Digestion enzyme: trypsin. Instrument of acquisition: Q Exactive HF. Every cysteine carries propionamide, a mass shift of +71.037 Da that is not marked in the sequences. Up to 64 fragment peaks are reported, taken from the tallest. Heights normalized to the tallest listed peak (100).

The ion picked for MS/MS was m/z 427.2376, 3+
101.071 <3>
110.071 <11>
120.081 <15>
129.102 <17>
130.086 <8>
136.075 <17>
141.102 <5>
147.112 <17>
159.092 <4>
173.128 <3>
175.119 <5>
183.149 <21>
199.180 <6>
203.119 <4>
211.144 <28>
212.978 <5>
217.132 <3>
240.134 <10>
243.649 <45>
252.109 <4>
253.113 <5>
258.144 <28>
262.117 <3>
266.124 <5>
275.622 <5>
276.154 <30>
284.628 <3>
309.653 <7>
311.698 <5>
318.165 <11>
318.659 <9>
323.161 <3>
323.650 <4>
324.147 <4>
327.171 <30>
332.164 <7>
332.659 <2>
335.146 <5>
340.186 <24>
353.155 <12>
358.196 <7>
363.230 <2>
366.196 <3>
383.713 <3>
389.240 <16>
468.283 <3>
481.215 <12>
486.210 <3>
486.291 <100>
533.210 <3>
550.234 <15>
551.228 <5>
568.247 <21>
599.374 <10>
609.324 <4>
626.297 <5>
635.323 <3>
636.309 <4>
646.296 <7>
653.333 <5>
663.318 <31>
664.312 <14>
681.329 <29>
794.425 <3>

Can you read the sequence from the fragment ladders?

From precursor m/z 427.2376 and charge 3+, the neutral mass comes to 1278.691 Da.

Here is the y series, read from the C-terminus and starting from water plus a proton (19.018):
y1 147.112: +128.094 = K
y2 276.154: +129.042 = E
y3 389.240: +113.086 = L/I
y4 486.291: +97.051 = P
y5 599.374: +113.083 = L/I
Subtracting the last y ion from MH+: 680.32 = residues not identified by this step

We read the b series from the N-terminus, starting from a proton (1.007):
b? 353.155: +352.148 = residues not identified by this step
b? 481.215: +128.060 = Q
b? 568.247: +87.032 = S
b? 681.329: +113.082 = L/I

Partial sequence: [352.148]QSLLPLEK. Any L could be I.

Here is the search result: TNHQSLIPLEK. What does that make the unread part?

TNH accounts for the 352.148 gap (calc. 352.150).
Its calculated mass is 1278.693 Da, and the precursor gives 1278.691.

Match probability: 0.99
Fragment annotation:
* 101.071 = immonium Q
* 110.071 = immonium H
* 129.102 = y1-H2O
* 130.086 = y1-NH3
* 147.112 = y1
* 183.149 = IP-CO internal
* 211.144 = IP internal
* 243.649 = y4^2
* 252.109 = NH internal
* 258.144 = y2-H2O
* 266.124 = HQ internal
* 275.622 = b5-H2O^2
* 276.154 = y2
* 284.628 = b5^2
* 332.164 = b6-H2O^2
* 332.659 = b6-NH3^2
* 335.146 = b3-H2O
* 340.186 = PLE internal
* 353.155 = b3
* 389.240 = y3
* 468.283 = y4-H2O
* 481.215 = b4
* 486.291 = y4
* 550.234 = b5-H2O
* 568.247 = b5
* 599.374 = y5
* 653.333 = a6
* 663.318 = b6-H2O
* 681.329 = b6